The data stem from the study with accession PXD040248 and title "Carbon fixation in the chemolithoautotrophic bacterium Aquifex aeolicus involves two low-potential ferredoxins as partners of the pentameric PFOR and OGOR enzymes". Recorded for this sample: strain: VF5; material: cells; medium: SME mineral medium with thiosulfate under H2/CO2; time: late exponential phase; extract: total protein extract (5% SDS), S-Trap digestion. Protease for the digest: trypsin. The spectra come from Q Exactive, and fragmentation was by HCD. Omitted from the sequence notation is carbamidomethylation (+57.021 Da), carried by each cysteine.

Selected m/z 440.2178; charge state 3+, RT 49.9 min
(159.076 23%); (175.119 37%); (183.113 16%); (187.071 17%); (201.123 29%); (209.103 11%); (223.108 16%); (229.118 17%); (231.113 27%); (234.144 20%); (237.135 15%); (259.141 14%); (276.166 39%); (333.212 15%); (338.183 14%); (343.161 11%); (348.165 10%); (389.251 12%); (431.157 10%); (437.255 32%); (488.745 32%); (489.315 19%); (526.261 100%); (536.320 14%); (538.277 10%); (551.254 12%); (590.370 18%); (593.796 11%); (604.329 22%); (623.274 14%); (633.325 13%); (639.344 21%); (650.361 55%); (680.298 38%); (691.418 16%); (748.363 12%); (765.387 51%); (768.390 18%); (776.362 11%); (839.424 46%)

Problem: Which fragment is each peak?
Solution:
175.119,y_1 +R
276.166,y_2 +T
526.261,y_4 +SY
639.344,y_5 +I
768.390,y_6 +E
839.424,y_7 +A
488.745,y_8++ +H
538.277,y_9++ +V
343.161,b_4
551.254,b_6 +HA
680.298,b_7 +E
259.141,y_2-NH3
593.796,y_10-H2O++
159.076,int GE-CO
183.113,int IS-H2O
187.071,int GE
201.123,int IS
209.103,int HA
229.118,int EV
237.135,int VH

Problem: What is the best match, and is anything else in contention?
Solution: GGEVHAEISYTR
Posterior probability: 99%